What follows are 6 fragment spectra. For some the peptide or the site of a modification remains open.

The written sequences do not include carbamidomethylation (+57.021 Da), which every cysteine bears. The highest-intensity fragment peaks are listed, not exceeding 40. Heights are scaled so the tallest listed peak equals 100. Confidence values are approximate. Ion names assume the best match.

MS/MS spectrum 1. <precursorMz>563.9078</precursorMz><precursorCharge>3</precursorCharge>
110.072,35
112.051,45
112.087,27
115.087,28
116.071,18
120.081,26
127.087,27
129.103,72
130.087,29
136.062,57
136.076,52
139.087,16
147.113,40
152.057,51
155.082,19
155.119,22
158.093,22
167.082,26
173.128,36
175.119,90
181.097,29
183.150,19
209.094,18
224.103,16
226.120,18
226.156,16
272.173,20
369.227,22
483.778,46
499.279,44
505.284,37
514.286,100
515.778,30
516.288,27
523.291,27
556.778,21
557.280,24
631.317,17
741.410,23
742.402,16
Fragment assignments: 175.12 (y(1)) | 516.29 (y(4)) | 631.32 (y(5)) | 158.09 (y(1)-17) | 112.09 (Imm-R-17) | 136.08 (Imm-Y)
Hits: {"VASQQGY[Phospho]NMDVNQR": "toss-up", "VAS[Phospho]QQGYNMDVNQR": "long shot"}

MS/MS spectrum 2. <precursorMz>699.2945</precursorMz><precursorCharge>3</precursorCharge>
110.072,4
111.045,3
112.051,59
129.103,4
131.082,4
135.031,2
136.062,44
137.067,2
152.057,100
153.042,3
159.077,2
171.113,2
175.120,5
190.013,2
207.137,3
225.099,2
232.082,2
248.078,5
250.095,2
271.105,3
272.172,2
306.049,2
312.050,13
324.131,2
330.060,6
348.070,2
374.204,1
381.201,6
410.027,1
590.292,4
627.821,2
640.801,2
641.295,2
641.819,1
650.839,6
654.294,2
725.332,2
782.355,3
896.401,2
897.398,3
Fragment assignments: 175.12 (y(1)) | 590.29 (y(6)) | 159.08 (b(2)) | 131.08 (a(2)) | 110.07 (Imm-H)
Hits: {"SAGTSPTESHGVS[Phospho]NNPSSGSR": "long shot", "SAGTS[Phospho]PTESHGVSNNPSSGSR": "long shot"}

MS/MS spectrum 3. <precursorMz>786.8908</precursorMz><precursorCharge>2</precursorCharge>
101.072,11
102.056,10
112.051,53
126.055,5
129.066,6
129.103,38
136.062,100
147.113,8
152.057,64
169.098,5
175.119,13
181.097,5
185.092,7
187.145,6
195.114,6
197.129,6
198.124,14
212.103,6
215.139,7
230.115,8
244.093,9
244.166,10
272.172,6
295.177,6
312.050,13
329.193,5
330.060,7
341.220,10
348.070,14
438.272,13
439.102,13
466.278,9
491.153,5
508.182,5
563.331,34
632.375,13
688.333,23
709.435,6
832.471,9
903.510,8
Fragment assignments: 175.12 (y(1)) | 272.17 (y(2)) | 466.28 (y(4)) | 563.33 (y(5)) | 215.14 (b(2)) | 832.47 (y(8)-98) | 903.51 (y(9)-98) | 197.13 (b(2)-18) | 187.15 (a(2)) | 101.07 (Imm-Q)
Hits: {"ITTQQASIS[Phospho]PPPPR": "toss-up", "ITTQQAS[Phospho]ISPPPPR": "toss-up"}

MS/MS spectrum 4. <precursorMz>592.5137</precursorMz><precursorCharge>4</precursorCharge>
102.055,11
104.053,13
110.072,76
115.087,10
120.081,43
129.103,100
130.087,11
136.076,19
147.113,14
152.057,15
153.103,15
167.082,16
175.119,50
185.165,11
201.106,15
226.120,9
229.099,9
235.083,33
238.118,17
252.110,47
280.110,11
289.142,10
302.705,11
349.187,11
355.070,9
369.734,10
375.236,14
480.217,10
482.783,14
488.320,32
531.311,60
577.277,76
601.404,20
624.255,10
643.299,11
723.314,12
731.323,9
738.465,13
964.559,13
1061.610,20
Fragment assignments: 175.12 (y(1)) | 349.19 (y(3)) | 480.22 (y(4)) | 577.28 (y(5)) | 289.14 (y(5)(2+)) | 252.11 (b(2)) | 624.26 (b(6)) | 723.31 (b(7)) | 235.08 (b(2)-17) | 201.11 (internal PM-28) | 229.10 (internal PM) | 104.05 (Imm-M) | 110.07 (Imm-H) | 120.08 (Imm-F)
Hits: {"NHPMSGVLS[Phospho]PANFDKDPMSSR": "very likely"}
Mods: phosphorylation on S9
Chemical formula: C96H152N29O35PS2
Bond coverage: 7 of 20
Order not shown by the fragments: N1-H2, P3-G6, L8-D16

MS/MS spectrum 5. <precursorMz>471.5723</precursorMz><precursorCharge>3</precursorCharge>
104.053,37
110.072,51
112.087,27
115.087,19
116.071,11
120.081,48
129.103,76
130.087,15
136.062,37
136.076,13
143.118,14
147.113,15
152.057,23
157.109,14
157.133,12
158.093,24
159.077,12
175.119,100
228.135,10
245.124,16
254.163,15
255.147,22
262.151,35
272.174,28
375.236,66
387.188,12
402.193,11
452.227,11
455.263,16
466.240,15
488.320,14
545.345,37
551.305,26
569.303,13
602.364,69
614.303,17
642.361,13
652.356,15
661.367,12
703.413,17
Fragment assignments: 175.12 (y(1)) | 262.15 (y(2)) | 375.24 (y(3)) | 488.32 (y(4)) | 545.35 (y(5)) | 602.36 (y(6)) | 703.41 (y(7)) | 157.11 (y(1)-18) | 158.09 (y(1)-17) | 245.12 (y(2)-17) | 228.14 (internal GGL) | 112.09 (Imm-R-17)
Hits: {"KRSNS[Phospho]GTGGLLSR": "toss-up", "KRS[Phospho]NSGTGGLLSR": "toss-up"}

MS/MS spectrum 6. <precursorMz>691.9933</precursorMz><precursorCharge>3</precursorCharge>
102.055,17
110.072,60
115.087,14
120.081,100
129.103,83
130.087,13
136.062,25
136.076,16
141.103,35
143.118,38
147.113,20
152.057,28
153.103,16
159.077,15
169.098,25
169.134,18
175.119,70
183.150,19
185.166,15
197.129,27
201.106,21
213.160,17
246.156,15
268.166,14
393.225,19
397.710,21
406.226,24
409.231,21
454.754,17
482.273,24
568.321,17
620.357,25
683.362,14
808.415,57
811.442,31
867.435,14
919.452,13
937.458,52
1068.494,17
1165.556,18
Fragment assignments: 175.12 (y(1)) | 246.16 (y(2)) | 393.23 (y(3)) | 620.36 (y(5)) | 808.42 (y(7)) | 937.46 (y(8)) | 1068.49 (y(9)) | 1165.56 (y(10)) | 919.45 (y(8)-18) | 811.44 (b(7)-98) | 406.23 (b(7)-98(2+)) | 454.75 (b(8)-98(2+)) | 102.06 (Imm-E) | 120.08 (Imm-F)
Hits: {"KDTRLS[Phospho]QPMEGMNLFAR": "toss-up", "KDT[Phospho]RLSQPMEGMNLFAR": "toss-up"}

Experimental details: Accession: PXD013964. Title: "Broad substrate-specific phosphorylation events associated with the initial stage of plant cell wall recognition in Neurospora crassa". Taxonomy: Neurospora crassa. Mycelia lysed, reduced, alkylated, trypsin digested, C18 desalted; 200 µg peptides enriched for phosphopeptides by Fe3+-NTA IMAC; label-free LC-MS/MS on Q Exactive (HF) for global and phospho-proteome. Digestion enzyme: trypsin.